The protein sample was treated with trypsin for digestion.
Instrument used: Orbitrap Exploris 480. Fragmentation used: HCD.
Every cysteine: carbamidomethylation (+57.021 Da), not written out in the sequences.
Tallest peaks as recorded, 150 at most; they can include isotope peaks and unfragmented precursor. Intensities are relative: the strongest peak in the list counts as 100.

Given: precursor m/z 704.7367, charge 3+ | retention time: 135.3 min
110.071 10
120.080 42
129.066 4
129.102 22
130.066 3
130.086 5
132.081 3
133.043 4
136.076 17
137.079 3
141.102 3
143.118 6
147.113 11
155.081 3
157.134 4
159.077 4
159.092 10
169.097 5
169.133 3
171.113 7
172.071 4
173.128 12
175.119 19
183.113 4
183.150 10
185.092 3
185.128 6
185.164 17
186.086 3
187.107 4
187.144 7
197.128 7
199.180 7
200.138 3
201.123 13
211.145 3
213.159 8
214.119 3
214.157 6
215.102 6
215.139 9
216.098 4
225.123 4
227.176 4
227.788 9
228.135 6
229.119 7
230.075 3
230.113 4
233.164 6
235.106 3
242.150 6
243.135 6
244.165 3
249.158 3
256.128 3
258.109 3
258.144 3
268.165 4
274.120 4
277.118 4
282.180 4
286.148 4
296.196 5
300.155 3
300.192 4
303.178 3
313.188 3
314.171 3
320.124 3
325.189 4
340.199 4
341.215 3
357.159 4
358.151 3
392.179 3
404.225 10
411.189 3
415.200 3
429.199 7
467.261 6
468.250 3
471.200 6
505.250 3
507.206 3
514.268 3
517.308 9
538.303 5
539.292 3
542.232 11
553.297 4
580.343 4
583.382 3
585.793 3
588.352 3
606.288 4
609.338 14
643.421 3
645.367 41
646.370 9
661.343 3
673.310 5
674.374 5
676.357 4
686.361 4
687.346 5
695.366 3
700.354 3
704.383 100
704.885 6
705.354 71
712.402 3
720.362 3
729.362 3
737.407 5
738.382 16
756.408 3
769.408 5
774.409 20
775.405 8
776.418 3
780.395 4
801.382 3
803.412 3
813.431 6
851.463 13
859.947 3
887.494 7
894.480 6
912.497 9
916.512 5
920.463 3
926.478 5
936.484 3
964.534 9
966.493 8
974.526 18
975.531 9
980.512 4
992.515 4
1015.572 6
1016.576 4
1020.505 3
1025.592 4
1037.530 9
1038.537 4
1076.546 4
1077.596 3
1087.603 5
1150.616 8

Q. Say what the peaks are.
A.
mz,ion
175.119,y(1)
303.178,y(2)
404.225,y(3)
517.308,y(4)
588.352,y(5)
645.367,y(6)
774.409,y(7)
887.494,y(8)
974.526,y(9)
1087.603,y(10)
213.159,b(2)
300.192,b(3)
583.382,b(6)
912.497,b(9)
1025.592,b(10)
286.148,y(2)-NH3
282.180,b(3)-H2O
185.164,a(2)
242.150,int(GAI)
258.109,int(EGA)
258.144,int(SLG)
300.155,int(GLE)
314.171,int(LEA)
646.370,y(6) M+1
775.405,y(7) M+1
975.531,y(9) M+1

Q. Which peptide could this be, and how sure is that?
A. {"VLSLGLEAEILSLEGAITQR": 0.99}

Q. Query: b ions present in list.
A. b2, b3, b6, b9 and b10.